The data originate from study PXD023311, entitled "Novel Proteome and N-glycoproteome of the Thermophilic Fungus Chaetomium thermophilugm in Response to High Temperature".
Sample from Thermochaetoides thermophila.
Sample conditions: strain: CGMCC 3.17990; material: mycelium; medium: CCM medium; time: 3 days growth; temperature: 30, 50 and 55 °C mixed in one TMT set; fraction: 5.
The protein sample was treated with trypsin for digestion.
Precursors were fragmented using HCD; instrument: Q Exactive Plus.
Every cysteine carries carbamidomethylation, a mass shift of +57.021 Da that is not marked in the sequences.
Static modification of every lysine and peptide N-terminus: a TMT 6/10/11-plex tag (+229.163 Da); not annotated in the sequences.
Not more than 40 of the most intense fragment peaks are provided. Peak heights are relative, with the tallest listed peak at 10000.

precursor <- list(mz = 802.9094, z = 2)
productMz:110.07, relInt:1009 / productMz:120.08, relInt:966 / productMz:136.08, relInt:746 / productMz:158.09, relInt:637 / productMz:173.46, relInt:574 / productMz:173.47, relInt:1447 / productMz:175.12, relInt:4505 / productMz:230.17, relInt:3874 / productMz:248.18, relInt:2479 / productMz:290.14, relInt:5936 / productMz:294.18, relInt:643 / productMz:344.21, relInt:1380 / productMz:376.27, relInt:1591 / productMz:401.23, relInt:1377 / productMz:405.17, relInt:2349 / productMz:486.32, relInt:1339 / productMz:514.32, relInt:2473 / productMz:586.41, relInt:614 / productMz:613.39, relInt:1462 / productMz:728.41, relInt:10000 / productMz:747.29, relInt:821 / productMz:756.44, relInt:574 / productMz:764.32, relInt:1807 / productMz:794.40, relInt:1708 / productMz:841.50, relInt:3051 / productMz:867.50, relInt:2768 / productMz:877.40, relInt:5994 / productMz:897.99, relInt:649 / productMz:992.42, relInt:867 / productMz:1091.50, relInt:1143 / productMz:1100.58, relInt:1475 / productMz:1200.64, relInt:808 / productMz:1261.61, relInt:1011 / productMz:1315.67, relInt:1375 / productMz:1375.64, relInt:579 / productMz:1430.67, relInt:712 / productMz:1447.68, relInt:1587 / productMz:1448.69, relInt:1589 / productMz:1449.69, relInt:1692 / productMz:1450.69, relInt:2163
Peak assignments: 175.12 -> y1, 290.14 -> y2, 405.17 -> y3, 764.32 -> y6, 877.40 -> y7, 992.42 -> y8, 1091.50 -> y9, 1261.61 -> y11, 344.21 -> b1, 401.23 -> b2, 514.32 -> b3, 613.39 -> b4, 728.41 -> b5, 841.50 -> b6, 1200.64 -> b9, 1315.67 -> b10, 158.09 -> y1-NH3, 747.29 -> y6-NH3, 486.32 -> a3, 794.40 -> p-NH3(2+), 120.08 -> imm. F, 230.17 -> whole tag
Top hit: NGIVDLPFDDDR (secure)
Theoretical neutral mass: 1603.8045 Da
Error: -0.2 ppm
Matched intensity: 71%